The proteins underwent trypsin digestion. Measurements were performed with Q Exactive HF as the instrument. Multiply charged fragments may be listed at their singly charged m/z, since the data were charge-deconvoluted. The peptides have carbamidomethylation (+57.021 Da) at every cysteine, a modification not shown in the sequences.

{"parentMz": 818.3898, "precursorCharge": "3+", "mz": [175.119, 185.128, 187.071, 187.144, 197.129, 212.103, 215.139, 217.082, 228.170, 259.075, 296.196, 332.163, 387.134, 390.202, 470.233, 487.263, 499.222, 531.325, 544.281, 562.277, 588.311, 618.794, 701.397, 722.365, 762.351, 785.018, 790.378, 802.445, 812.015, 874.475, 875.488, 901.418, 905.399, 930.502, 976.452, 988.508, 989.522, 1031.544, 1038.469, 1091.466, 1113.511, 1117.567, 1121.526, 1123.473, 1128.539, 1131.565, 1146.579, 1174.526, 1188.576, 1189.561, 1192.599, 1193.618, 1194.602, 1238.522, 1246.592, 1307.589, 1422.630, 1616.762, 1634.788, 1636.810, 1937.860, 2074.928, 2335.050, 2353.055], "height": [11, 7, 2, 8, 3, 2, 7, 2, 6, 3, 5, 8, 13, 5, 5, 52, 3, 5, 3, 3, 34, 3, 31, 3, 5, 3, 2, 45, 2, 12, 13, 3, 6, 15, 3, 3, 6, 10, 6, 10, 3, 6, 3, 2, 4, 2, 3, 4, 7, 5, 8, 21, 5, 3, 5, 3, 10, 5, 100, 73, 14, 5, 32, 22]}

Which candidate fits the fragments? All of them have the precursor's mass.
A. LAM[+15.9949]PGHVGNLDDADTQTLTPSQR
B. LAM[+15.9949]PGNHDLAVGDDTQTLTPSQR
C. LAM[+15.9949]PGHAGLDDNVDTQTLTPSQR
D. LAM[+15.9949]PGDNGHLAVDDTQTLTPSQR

Answer: A

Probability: 90%
Assignments:
m/z 487.263: y4
m/z 802.445: y7
m/z 588.311: y5
m/z 701.397: y6
m/z 930.502: y8
m/z 175.119: y1
m/z 1031.544: y9
m/z 1422.630: b14
m/z 332.163: b3
m/z 185.128: b2
m/z 762.351: b15²⁺
m/z 470.233: y4-NH3
m/z 390.202: y3
m/z 1121.526: b11
m/z 562.277: PGHVGN internal
m/z 1146.579: y10
m/z 618.794: b12²⁺
m/z 988.508: b10-H2O
m/z 1307.589: b13
m/z 722.365: b7